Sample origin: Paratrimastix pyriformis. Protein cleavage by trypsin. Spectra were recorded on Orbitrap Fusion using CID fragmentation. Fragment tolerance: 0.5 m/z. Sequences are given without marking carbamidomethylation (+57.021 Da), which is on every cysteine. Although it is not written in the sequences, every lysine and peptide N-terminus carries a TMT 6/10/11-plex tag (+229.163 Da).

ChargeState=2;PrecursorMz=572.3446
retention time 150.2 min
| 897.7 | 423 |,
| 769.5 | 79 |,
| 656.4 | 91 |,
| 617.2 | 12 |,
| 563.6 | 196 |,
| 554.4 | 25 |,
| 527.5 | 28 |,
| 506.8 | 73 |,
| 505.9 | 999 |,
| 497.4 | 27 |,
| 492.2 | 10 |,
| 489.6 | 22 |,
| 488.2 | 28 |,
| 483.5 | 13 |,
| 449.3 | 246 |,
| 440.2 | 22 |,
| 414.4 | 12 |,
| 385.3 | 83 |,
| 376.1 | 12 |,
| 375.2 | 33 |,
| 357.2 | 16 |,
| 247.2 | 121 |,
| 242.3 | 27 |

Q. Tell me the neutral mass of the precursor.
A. From (m/z − 1.00728) × 2 we get 1142.675 Da.

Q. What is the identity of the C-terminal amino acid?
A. Aspartate [D].

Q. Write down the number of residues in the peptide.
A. It contains 8 residues.

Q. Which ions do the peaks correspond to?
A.
m/z 247.2: y2+ +LD
m/z 375.2: y3+ +Q
m/z 488.2: y4+ +L
m/z 414.4: b2+ +AL
m/z 527.5: b3+ +L
m/z 656.4: b4+ +E
m/z 769.5: b5+ +L
m/z 897.7: b6+ +Q
m/z 563.6: p-H2O++
m/z 376.1: y3+ iso1

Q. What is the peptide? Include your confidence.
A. ALLELQLD
Certainty: 99%
Not ruled out: -

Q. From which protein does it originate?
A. Elongation factor 2 (PAPYR_8680, A0ABQ8UCI6), residues 224 to 231 (other genes whose proteins hold it: 1).

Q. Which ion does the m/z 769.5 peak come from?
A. The peak at m/z 769.5 comes from b5+, that is, the first 5 residues (ALLEL), charge 1+.

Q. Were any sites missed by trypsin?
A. None.